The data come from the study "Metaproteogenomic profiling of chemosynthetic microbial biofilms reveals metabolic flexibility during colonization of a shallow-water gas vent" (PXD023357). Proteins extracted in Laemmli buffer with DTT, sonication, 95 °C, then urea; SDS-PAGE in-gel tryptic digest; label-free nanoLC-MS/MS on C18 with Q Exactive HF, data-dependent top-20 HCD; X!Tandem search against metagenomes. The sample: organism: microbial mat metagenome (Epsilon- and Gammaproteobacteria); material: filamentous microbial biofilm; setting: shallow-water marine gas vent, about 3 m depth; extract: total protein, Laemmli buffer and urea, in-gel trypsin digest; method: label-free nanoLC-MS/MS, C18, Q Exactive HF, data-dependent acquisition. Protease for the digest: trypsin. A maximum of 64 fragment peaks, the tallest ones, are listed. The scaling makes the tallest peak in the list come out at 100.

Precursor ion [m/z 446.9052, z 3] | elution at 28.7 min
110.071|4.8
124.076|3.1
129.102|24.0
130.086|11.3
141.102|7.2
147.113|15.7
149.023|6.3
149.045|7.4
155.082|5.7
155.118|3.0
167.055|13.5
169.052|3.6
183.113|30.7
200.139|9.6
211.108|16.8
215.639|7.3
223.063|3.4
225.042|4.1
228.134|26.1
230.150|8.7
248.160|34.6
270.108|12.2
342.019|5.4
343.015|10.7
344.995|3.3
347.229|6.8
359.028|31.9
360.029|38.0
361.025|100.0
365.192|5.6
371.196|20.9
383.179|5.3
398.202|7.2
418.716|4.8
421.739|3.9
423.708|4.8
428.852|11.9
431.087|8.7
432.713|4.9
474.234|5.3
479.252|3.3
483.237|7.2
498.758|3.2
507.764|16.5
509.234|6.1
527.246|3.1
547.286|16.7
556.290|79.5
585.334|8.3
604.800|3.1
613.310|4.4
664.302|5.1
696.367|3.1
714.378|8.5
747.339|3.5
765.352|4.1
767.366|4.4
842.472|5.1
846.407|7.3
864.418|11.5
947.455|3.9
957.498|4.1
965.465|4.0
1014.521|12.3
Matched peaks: y1+ at 147.113, y2+ at 248.160, y3+ at 347.229, y5+ at 585.334, y6+ at 714.378, y7+ at 842.472, y7++ at 421.739, y8+ at 957.498, y8++ at 479.252, y9+ at 1014.521, y9++ at 507.764, y10++ at 556.290, y10+++ at 371.196, y11++ at 613.310, b2+ at 228.134, y1-H2O+ at 129.102, y1-NH3+ at 130.086, y2-H2O+ at 230.150, y4-H2O++ at 215.639, y6-H2O+ at 696.367, y9-H2O++ at 498.758, y10-H2O++ at 547.286, y11-NH3++ at 604.800, b2-NH3+ at 211.108, a2+ at 200.139, PG internal at 155.082, PGD internal at 270.108, PGDK internal at 398.202, PGDKE internal at 527.246, PGDKEH internal at 664.302, immonium H at 110.071
Possible identities:
* INPGDKEHTVTK (prob. 99%)
Modified residues: none
Formula: C57H95N17O20
Theoretical neutral mass: 1337.6939 Da
Error: -0.1 ppm
Intensity explained: 51%
Cleavages seen: 10 of 11
Order not fixed by the main ion series: H8-T9